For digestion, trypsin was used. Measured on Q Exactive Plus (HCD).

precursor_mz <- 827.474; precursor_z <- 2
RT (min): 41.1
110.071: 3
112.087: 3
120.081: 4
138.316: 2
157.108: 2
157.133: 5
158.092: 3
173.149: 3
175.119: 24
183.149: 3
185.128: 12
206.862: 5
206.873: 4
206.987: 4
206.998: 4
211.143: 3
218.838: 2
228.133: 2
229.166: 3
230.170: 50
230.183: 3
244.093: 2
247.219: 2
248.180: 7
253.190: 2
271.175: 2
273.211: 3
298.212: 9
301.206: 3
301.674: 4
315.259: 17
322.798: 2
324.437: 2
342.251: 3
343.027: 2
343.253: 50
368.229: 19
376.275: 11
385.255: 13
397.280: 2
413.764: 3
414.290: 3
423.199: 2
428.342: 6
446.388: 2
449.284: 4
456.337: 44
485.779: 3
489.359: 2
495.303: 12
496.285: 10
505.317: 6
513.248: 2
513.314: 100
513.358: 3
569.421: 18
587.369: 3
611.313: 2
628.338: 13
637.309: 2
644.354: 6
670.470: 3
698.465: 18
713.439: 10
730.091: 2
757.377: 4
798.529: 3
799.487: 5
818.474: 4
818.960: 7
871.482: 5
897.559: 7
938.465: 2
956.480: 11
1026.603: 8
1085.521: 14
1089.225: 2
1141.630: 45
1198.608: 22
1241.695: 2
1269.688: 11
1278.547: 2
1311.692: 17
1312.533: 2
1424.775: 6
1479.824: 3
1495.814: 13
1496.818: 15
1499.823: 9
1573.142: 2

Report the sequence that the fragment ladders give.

Precursor m/z 827.474 at 2+ works out to 1652.933 Da neutral mass.

Starting from water plus a proton (19.018), the y series reads from the C-terminus:
y1 175.119: +156.101 = R
y3 385.255: +210.136 = possibly L/I + P
y4 513.314: +128.059 = Q
y5 628.338: +115.024 = D
y6 757.377: +129.039 = E
y8 956.480: +199.103 = possibly A + Q
y9 1085.521: +129.041 = E
y10 1198.608: +113.087 = L/I
y11 1311.692: +113.084 = L/I
Subtract the last y ion from the whole peptide (MH+): 342.25 = L/I with the terminal +229.16

In the b series, reading runs from the N-terminus and begins at a proton (1.007):
b1 343.253: +342.246 = L/I with the terminal +229.16
b2 456.337: +113.084 = L/I
b3 569.421: +113.084 = L/I
b4 698.465: +129.044 = E
b6 897.559: +199.094 = possibly A + Q
b7 1026.603: +129.044 = E
b8 1141.630: +115.027 = D
b9 1269.688: +128.058 = Q
b11 1479.824: +210.136 = possibly L/I + P
Last b ion to MH+ minus water: 156.11 = R

These singly charged ions give only part of the sequence: [TMT6plex]-LLLE[199.094]EDQ[210.136]R. Read L as L or I.

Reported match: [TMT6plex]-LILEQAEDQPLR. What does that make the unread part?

- QA: calculated 199.096, observed 199.094
- PL: calculated 210.137, observed 210.136
The whole peptide comes to 1652.930 Da, against 1652.933 measured.

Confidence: confident
Assigned peaks:
513.314	y4
343.253	b1
230.170	whole tag
1141.630	b8
456.337	b2
175.119	y1
1198.608	y10
368.229	y3-NH3
569.421	b3
698.465	b4
1311.692	y11
315.259	a1
1085.521	y9
385.255	y3
628.338	y5
495.303	y4-H2O
1269.688	b9
956.480	y8
496.285	y4-NH3
1026.603	b7
897.559	b6
818.960	precursor-NH3++
428.342	a2
818.474	precursor-H2O++
757.377	y6
112.087	Imm-R-NH3
183.149	internal PL-CO
211.143	internal PL
670.470	a4
1479.824	b11
158.092	y1-NH3
244.093	internal DQ
157.108	y1-H2O
1241.695	a9
611.313	y5-NH3
938.465	y8-H2O
271.175	y2-NH3